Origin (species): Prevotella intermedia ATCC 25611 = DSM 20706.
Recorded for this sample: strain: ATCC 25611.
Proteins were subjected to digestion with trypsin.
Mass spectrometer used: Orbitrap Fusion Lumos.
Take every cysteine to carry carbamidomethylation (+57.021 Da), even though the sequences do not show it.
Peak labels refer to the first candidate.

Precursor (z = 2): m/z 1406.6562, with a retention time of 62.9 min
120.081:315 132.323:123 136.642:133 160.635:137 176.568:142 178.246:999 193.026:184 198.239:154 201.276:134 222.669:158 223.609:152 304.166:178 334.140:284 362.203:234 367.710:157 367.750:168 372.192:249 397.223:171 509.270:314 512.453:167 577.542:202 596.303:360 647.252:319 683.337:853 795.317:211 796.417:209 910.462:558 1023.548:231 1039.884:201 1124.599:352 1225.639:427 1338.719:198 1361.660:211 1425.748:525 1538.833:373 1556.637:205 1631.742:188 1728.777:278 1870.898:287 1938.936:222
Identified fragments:
120.081 → imm(F)
304.166 → b3
362.203 → y3
509.270 → y4
596.303 → y5
647.252 → b6-NH3
683.337 → y6
795.317 → b7
796.417 → y7
910.462 → y8
1023.548 → y9
1124.599 → y10
1225.639 → y11
1338.719 → y12
1425.748 → y13
1538.833 → y14
1870.898 → y17
Call: VGFMDNMFDGCISLTTLNISSFNTK, 0.99
Mods: only the fixed ones
Matched intensity: 54%
Residues the ladder does not order: V1-F3, M4-M7, D9-C11, N23-K25